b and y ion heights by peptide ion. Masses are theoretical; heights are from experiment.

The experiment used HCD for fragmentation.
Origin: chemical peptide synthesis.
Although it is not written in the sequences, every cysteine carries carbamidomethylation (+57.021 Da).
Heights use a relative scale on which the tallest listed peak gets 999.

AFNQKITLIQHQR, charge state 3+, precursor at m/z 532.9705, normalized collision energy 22
(689.899; 999) (y11^2)
(440.236; 500) (y3)
(568.295; 500) (y4)
(681.379; 500) (y5)

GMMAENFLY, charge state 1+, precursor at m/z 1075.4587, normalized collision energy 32
(320.110; 999) (b3)
(781.301; 430) (b7)
(189.069; 390) (b2)
(520.189; 300) (b5)
(295.165; 260) (y2)
(634.232; 120) (b6)
(182.081; 60) (y1)
(894.385; 30) (b8)

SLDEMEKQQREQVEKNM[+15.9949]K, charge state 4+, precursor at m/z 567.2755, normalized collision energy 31
(689.326; 999) (y16^3)
(201.123; 200) (b2)
(650.984; 150) (y15^3)
(607.970; 120) (y14^3)
(727.021; 80) (y17^3)
(147.113; 60) (y1)
(781.409; 60) (y12^2)
(717.362; 50) (y11^2)
(316.150; 40) (b3)
(653.333; 40) (y10^2)
(845.931; 40) (y13^2)
(521.275; 30) (y12^3)
(536.286; 30) (y4)
(564.290; 30) (y13^3)
(665.329; 30) (y5)
(294.148; 20) (y2)
(408.191; 20) (y3)
(589.303; 20) (y9^2)
(911.451; 20) (y14^2)
(764.397; 10) (y6)